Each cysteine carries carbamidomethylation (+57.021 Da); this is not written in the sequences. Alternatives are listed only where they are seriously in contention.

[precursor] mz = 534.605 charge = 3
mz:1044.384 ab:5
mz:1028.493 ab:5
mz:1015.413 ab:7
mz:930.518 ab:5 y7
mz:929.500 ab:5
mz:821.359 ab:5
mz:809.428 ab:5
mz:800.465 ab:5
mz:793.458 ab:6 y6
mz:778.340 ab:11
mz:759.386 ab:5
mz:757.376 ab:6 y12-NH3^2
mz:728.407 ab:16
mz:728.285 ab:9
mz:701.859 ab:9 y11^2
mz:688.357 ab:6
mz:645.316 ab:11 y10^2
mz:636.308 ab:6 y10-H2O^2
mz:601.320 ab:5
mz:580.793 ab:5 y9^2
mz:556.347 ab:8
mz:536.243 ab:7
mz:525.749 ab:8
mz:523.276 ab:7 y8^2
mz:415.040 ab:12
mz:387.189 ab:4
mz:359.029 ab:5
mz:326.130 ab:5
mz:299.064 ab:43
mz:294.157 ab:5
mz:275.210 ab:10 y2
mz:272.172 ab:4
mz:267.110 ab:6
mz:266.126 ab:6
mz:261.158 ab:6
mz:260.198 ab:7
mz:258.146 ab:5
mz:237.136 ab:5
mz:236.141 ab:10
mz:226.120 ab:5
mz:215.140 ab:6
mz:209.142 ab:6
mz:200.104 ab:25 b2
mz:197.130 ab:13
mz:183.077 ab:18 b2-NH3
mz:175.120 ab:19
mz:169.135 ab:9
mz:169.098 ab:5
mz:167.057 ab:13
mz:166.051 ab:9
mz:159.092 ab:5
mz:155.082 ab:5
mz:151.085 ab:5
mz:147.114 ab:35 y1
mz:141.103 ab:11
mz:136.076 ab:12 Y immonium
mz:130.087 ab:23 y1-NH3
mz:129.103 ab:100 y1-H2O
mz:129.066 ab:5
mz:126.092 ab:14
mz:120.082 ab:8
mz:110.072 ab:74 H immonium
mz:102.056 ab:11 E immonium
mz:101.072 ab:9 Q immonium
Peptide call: AQIEDDHYNQLKK
Match confidence: very strong
PTMs: none; Elemental formula: C69H108N20O24; Theoretical neutral mass: 1600.7845 Da; Cleavages seen: 8 of 12; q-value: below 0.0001; Protein match: Rgd1p (RGD1, A0A1D8PDP3); Residues: 84-96; Taxon: Candida albicans; Precursor neutral mass: 1600.793 Da; Stretches of unproven order: A1-Q2, Y8-L11

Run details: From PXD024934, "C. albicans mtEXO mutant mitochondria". The sample originates from Candida albicans. Sample details: material: isolated mitochondria; extract: FASP trypsin digest. Peptides were generated by digestion with trypsin. The spectra come from LTQ Orbitrap Elite, and fragmentation was by HCD.